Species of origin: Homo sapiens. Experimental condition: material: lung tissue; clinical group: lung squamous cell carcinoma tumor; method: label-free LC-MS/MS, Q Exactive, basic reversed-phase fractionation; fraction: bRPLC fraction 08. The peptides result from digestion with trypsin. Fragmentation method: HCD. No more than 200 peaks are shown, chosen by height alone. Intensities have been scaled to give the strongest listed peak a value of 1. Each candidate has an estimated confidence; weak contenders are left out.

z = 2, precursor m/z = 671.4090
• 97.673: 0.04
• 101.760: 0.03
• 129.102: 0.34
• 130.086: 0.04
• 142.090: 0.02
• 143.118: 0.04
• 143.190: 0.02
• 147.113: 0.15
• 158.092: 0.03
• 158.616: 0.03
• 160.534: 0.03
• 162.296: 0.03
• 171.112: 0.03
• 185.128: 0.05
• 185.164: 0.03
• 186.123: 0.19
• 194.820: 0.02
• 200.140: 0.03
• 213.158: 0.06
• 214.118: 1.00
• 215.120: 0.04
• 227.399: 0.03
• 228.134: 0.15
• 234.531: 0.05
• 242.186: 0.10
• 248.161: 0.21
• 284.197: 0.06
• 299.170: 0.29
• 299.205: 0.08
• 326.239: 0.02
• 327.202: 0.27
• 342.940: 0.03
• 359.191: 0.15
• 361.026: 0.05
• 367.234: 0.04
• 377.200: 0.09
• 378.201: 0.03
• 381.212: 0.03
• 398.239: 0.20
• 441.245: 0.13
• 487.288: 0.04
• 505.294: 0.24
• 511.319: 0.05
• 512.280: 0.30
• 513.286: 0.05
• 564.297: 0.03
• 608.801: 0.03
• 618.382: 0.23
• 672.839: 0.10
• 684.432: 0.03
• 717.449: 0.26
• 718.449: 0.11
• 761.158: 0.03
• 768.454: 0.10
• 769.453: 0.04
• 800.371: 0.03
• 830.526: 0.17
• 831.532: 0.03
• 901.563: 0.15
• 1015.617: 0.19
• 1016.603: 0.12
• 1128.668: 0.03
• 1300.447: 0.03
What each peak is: y1 +K (147.113), y2 +T (248.161), y3 +E (377.200), y4 +K (505.294), y5 +I (618.382), y6 +V (717.449), y7 +I (830.526), y8 +A (901.563), y9 +N (1015.617), b2 +(carb)-GL (214.118), b3 +L (327.202), b4 +N (441.245), b5 +A (512.280), y1-18 (129.102), y1-17 (130.086), y3-18 (359.191), y4-18 (487.288), a2 (186.123), a3 (299.205), AI internal (185.128), IV-28 internal (185.164), LN-28 internal (200.140), IV internal (213.158), LN internal (228.134), IK internal (242.186), AIV internal (284.197), LNA internal (299.170), NAIV internal (398.239), b2 13C (215.120), y3 13C (378.201), b5 13C (513.286), y6 13C (718.449), y7 13C (831.532)
Call: (carb)-GLLNAIVIKETK - 0.99
Modified residues: carbamylation on the N-terminus | Calculated mass: 1340.8028 Da | Matched intensity: 82% | Backbone bonds with an ion: 10 of 11 | Measured neutral mass: 1340.803 Da | Order not shown by the fragments: G1-L2